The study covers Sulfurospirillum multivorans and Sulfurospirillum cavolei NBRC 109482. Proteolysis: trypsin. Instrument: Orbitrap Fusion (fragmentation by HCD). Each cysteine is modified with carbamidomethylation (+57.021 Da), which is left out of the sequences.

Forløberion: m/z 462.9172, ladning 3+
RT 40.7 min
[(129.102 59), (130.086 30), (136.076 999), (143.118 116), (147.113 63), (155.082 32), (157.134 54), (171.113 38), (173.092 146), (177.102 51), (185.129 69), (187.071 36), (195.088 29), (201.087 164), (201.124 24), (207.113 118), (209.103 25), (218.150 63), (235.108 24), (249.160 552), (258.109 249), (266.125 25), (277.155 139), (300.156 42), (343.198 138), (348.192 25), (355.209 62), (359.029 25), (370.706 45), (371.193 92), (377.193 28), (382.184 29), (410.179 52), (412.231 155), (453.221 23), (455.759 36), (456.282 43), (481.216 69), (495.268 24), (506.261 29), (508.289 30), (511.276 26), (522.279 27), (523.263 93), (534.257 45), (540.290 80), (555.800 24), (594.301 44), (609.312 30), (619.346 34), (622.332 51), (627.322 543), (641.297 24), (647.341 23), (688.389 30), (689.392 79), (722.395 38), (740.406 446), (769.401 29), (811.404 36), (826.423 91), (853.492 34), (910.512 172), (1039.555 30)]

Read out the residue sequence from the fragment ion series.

The precursor's neutral mass is 1385.730 Da, given m/z 462.9172 and charge 3+.

y series (read from the C-terminus; start 19.018, water plus a proton):
y1 147.113: +128.095 = K
y2 218.150: +71.037 = A
y3 355.209: +137.059 = H
y4 412.231: +57.022 = G
y5 540.290: +128.059 = Q
y6 627.322: +87.032 = S
y7 740.406: +113.084 = L/I
y8 853.492: +113.086 = L/I
y9 910.512: +57.020 = G
y10 1039.555: +129.043 = E
Last y ion to whole peptide (MH+): 347.18 = an unread stretch

b series read N-terminus first; origin at a proton (1.007):
b2 277.155: +276.148 = perhaps L/I + Y (order unknown)
b3 348.192: +71.037 = A
b ion 534.257: +186.065 = perhaps W, or A + D, or E + G (order unknown)
b ion 647.341: +113.084 = L/I

From these steps alone: <gap 276.148>AEGLLSQGHAK. Each L may be isoleucine.

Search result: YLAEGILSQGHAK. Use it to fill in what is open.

276.148 Da is YL, whose residues add up to 276.147.
Calculated mass 1385.730 Da; observed 1385.730 Da.

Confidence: 99%
What each peak is: 147.113 (y1 +K) | 218.150 (y2 +A) | 355.209 (y3 +H) | 412.231 (y4 +G) | 540.290 (y5 +Q) | 627.322 (y6 +S) | 740.406 (y7 +L) | 370.706 (y7^2+) | 853.492 (y8 +I) | 910.512 (y9 +G) | 455.759 (y9^2+) | 1039.555 (y10 +E) | 555.800 (y11^2+ +A) | 277.155 (b2 +YL) | 348.192 (b3 +A) | 534.257 (b5 +EG) | 647.341 (b6 +I) | 129.102 (y1-H2O) | 130.086 (y1-NH3) | 201.124 (y2-NH3) | 523.263 (y5-NH3) | 609.312 (y6-H2O) | 722.395 (y7-H2O) | 511.276 (y10-H2O^2+) | 249.160 (a2) | 506.261 (a5) | 619.346 (a6) | 143.118 (int GI-CO) | 157.134 (int LA-CO) | 171.113 (int GI) | 173.092 (int AE-CO) | 185.129 (int LA) | 187.071 (int EG) | 195.088 (int GH) | 201.087 (int AE) | 209.103 (int HA) | 258.109 (int AEG) | 266.125 (int GHA) | 300.156 (int EGI) | 371.193 (int LAEG) | 410.179 (int SQGH) | 136.076 (immonium Y)